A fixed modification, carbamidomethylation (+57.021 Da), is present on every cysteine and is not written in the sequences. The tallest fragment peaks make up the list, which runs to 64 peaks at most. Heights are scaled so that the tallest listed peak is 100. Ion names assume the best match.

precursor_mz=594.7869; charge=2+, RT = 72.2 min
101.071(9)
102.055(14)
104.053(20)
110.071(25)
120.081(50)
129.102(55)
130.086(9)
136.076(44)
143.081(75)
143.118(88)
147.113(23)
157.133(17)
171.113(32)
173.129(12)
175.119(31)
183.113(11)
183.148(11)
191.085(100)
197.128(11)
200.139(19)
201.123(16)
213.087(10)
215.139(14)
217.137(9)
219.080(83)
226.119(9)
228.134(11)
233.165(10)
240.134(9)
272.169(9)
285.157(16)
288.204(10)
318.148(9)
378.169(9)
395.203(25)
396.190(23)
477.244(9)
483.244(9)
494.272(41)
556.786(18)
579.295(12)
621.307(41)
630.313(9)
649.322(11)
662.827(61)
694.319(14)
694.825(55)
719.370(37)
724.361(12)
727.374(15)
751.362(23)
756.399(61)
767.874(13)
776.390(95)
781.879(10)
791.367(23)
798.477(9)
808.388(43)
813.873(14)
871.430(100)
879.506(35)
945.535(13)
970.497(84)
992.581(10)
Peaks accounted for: y1 at 175.119 | y3 at 395.203 | y4 at 494.272 | y6 at 756.399 | y7 at 871.430 | y8 at 970.497 | b2 at 219.080 | b3 at 318.148 | y4-NH3 at 477.244 | a2 at 191.085 | immonium M at 104.053 | immonium Y at 136.076
Hits:
1) SMVDYVVGYR | 0.99
PTMs: none | Monoisotopic mass: 1187.5645 Da | Precursor error: -4.4 ppm | Bond coverage: 6 of 9 | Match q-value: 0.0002 | Order not shown by the fragments: S1-M2, Y5-V6, G8-Y9

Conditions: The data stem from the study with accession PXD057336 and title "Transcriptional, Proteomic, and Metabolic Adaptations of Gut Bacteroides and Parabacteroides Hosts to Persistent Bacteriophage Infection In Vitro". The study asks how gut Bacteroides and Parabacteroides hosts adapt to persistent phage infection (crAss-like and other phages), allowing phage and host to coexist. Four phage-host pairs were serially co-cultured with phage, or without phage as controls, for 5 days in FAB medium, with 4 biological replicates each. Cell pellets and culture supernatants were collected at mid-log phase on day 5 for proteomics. Protease: trypsin. Instrument and fragmentation method: Orbitrap Exploris 480, HCD.